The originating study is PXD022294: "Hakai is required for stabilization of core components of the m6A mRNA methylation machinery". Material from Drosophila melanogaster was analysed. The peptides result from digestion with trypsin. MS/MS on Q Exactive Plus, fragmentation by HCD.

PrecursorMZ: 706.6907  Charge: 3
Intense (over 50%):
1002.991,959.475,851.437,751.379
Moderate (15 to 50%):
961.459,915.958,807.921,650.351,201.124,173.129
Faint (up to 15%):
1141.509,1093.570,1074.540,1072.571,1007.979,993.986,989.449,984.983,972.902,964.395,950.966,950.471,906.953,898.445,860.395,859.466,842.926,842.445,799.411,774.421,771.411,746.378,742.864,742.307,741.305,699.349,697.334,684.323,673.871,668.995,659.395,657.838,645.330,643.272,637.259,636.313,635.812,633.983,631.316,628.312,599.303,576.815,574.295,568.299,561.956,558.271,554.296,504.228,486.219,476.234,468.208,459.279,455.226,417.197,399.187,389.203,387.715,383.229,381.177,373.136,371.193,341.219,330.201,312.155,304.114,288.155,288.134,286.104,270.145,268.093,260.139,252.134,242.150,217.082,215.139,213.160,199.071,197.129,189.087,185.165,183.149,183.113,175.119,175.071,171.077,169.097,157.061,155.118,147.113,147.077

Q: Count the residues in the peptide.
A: Its length is 18 residues.

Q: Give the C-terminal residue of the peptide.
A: Arginine [R].

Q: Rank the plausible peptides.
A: ISSESISDFNHLSLEQRR 0.99

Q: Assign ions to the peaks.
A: int. SS-CO 147.077 | int. SS-H2O 157.061 | a2 173.129 | int. SS 175.071 | y1 175.119 | b2-H2O 183.113 | int. SE-CO 189.087 | int. SE-H2O 199.071 | b2 201.124 | int. SE 217.082 | b3-H2O 270.145 | int. SSE-H2O 286.104 | b3 288.155 | int. SSE 304.114 | int. LEQ 371.193 | a4 389.203 | b4-H2O 399.187 | b4 417.197 | y3 459.279 | a5 476.234 | b5-H2O 486.219 | b5 504.228 | y9-NH3++ 568.299 | y9++ 576.815 | b6-H2O 599.303 | y10++ 650.351 | y17+++ 668.995 | y11-NH3++ 699.349 | y12-NH3++ 742.864 | y12++ 751.379 | y6-NH3 771.411 | y13-NH3++ 799.411 | y13++ 807.921 | y14-NH3++ 842.926 | y14++ 851.437 | y15-H2O++ 906.953 | y15++ 915.958 | y16-H2O++ 950.471 | y16-NH3++ 950.966 | y16++ 959.475 | y17-H2O++ 993.986 | y17++ 1002.991